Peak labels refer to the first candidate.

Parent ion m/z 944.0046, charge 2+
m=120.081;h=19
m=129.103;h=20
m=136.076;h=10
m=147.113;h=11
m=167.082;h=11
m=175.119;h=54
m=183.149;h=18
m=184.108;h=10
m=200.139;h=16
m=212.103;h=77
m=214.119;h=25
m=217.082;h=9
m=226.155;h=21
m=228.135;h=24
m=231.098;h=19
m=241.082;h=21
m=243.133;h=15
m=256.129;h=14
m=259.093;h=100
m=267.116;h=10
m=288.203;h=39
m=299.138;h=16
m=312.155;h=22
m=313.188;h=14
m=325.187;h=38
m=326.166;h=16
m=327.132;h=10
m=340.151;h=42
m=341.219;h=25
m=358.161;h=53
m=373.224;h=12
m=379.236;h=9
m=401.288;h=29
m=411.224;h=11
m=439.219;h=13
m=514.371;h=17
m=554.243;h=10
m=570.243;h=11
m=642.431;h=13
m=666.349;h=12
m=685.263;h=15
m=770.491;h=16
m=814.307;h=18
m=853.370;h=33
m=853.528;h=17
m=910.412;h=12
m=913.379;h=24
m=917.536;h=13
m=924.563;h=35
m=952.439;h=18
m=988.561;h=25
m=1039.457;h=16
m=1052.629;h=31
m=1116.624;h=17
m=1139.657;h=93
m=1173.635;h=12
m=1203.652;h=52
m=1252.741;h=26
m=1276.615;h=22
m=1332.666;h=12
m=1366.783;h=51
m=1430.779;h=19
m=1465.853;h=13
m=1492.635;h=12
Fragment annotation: 175.119 y1, 231.098 a2, 241.082 b2-H2O, 259.093 b2, 288.203 y2, 313.188 VVN internal, 340.151 b3-H2O, 358.161 b3, 401.288 y3, 439.219 b4-H2O, 514.371 y4, 554.243 b5-NH3, 642.431 y5, 666.349 b6-H2O, 770.491 y6, 853.528 y7-CH4SO, 924.563 y8-CH4SO, 988.561 y8, 1052.629 y9-CH4SO, 1116.624 y9, 1139.657 y10-CH4SO, 1203.652 y10, 1252.741 y11-CH4SO, 1366.783 y12-CH4SO, 1430.779 y12, 1465.853 y13-CH4SO
Putative peptide: EEVVNLSQAM[+15.9949]QQLIIR, probability 0.99
PTMs: oxidation on M10 | Calculated monoisotopic mass: 1885.9931 Da | Precursor error: +0.8 ppm | Bonds covered: 12 of 15 | Neutral mass: 1885.995 Da | Order not fixed by the main ion series: N5-L6, A9-M10

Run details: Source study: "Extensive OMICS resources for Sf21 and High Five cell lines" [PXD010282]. Organisms in this study: Spodoptera frugiperda and Trichoplusia ni. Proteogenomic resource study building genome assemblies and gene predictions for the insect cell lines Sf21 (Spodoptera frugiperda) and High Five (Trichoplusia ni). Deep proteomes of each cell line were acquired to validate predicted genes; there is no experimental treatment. The sample: strain: Sf21; material: cells; extract: tryptic peptides, high pH reversed-phase prefractionated; method: MaxQuant Andromeda peak list, HCD FTMS. The proteins had been digested by trypsin. Fragment peaks have been charge-reduced to 1+ wherever their charge could be determined.